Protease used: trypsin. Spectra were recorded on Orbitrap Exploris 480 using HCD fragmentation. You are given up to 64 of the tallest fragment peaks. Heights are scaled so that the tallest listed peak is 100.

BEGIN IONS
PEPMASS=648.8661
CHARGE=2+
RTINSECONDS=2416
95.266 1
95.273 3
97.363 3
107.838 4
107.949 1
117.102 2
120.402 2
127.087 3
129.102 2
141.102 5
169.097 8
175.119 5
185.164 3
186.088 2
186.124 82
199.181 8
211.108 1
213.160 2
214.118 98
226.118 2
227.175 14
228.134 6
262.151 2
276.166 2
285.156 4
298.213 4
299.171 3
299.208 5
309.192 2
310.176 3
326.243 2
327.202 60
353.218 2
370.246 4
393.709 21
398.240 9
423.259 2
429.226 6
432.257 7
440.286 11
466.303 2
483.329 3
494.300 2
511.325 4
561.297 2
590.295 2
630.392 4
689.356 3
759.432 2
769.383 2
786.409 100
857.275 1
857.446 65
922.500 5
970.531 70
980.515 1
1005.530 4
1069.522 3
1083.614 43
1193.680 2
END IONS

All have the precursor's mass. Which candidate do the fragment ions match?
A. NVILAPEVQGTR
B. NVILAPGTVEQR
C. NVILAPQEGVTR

Answer C: NVILAPQEGVTR. b and y ions that find a matching peak: 13 for A, 12 for B and 16 for C.

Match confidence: secure
Matched peaks: y1 +R at 175.119; y2 +T at 276.166; y4 +GV at 432.257; y5 +E at 561.297; y6 +Q at 689.356; y7 +P at 786.409; y7²⁺ at 393.709; y8 +A at 857.446; y8²⁺ at 429.226; y9 +L at 970.531; y10 +I at 1083.614; b2 +NV at 214.118; b3 +I at 327.202; b4 +L at 440.286; b5 +A at 511.325; b9 at 922.500; y7-NH3 at 769.383; b3-H2O at 309.192; b3-NH3 at 310.176; b4-NH3 at 423.259; b5-NH3 at 494.300; a2 at 186.124; a3 at 299.208; a5 at 483.329; int(AP-CO) at 141.102; int(AP) at 169.097; int(VI-CO) at 185.164; int(IL-CO) at 199.181; int(VI) at 213.160; int(PQ) at 226.118; int(IL) at 227.175; int(ILA) at 298.213; int(VIL) at 326.243